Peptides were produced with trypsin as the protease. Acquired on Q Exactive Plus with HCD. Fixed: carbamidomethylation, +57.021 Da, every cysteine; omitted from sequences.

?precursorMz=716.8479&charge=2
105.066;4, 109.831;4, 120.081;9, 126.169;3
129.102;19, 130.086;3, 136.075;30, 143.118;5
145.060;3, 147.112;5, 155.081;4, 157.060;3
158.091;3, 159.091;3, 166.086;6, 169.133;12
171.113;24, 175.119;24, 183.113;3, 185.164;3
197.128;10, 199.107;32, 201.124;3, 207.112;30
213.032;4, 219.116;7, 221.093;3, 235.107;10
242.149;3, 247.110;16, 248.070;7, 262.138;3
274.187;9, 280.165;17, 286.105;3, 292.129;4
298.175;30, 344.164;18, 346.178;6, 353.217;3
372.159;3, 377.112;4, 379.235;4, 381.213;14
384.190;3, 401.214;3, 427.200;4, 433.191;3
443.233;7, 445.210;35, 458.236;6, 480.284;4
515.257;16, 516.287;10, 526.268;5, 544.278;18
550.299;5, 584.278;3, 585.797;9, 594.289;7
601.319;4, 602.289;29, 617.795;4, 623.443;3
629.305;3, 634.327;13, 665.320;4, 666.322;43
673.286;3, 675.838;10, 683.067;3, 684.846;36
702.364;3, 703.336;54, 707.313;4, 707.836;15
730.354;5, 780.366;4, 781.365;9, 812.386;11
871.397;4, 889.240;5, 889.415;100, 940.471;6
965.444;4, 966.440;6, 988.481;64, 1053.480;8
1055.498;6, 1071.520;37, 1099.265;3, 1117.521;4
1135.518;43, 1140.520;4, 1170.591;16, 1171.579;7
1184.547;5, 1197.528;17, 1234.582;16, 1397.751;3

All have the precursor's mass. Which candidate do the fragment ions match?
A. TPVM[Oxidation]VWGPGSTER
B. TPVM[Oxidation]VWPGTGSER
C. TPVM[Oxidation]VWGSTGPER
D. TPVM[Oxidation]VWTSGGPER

Option: D; peptide: TPVM[Oxidation]VWTSGGPER. b and y ions matched to peaks: 13 for A, 13 for B, 15 for C and 17 for D.

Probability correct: 99%
Peak identities: [(145.060, "int. SG"), (155.081, "int. GP"), (158.091, "y1-NH3"), (159.091, "immonium W"), (169.133, "int. PV-CO"), (171.113, "a2"), (175.119, "y1"), (197.128, "int. PV"), (199.107, "b2"), (219.116, "int. VM[Oxidation]-CO"), (247.110, "int. VM[Oxidation]"), (280.165, "b3-H2O"), (298.175, "b3"), (344.164, "int. PVM[Oxidation]"), (346.178, "int. VM[Oxidation]V"), (381.213, "b4-CH4SO"), (384.190, "y3-NH3"), (401.214, "y3"), (427.200, "b4-H2O"), (433.191, "int. M[Oxidation]VW"), (443.233, "int. PVM[Oxidation]V"), (445.210, "b4"), (458.236, "y4"), (480.284, "b5-CH4SO"), (515.257, "y5"), (516.287, "a5"), (526.268, "b5-H2O"), (544.278, "b5"), (584.278, "y6-H2O"), (585.797, "y11-CH4SO++"), (602.289, "y6"), (617.795, "y11++"), (634.327, "y12-CH4SO++"), (666.322, "y12++"), (684.846, "precursor-CH4SO++"), (702.364, "a6"), (703.336, "y7"), (707.836, "precursor-H2O++"), (730.354, "b6"), (871.397, "y8-H2O"), (889.415, "y8"), (988.481, "y9"), (1071.520, "y10-CH4SO"), (1135.518, "y10"), (1170.591, "y11-CH4SO"), (1234.582, "y11")]